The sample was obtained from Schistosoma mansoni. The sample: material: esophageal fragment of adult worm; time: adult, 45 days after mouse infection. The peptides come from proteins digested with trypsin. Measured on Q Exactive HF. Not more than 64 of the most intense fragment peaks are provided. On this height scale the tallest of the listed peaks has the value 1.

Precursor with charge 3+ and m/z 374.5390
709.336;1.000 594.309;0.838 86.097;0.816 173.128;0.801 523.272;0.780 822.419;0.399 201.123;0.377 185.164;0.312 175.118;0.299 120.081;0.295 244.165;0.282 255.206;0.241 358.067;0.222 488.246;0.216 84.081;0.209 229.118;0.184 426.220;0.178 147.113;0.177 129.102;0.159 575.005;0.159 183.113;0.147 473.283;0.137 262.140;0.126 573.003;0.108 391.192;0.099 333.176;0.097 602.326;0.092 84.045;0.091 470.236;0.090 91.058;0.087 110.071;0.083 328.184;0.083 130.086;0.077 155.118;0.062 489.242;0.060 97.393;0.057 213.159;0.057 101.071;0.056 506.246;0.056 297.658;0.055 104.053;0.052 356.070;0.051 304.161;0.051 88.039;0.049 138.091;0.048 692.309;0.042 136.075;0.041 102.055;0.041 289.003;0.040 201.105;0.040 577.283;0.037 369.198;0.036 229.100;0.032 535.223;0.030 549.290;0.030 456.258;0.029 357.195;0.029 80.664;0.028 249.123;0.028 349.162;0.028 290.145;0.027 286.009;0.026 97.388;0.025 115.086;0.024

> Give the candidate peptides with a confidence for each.
VTVIDAPGH[+57.0215]R [strong, 90%]

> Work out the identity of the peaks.
| m/z | ion |
|---|---|
| 86.097 | Imm-L/I |
| 88.039 | Imm-D |
| 110.071 | Imm-H |
| 173.128 | a2 |
| 175.118 | y1 |
| 183.113 | b2-H2O |
| 185.164 | internal-VI-CO |
| 201.123 | b2 |
| 213.159 | internal-VI |
| 229.118 | internal-ID |
| 262.140 | y4²⁺ |
| 297.658 | y5²⁺ |
| 328.184 | internal-VID |
| 349.162 | internal-PGH[+57.0215] |
| 369.198 | y2 |
| 426.220 | y3 |
| 506.246 | y4-NH3 |
| 523.272 | y4 |
| 577.283 | y5-NH3 |
| 594.309 | y5 |
| 692.309 | y6-NH3 |
| 709.336 | y6 |
| 822.419 | y7 |

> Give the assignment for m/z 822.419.
m/z 822.419 represents y7, namely the last 7 residues (IDAPGHR), charge 1+.

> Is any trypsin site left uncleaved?
No missed sites.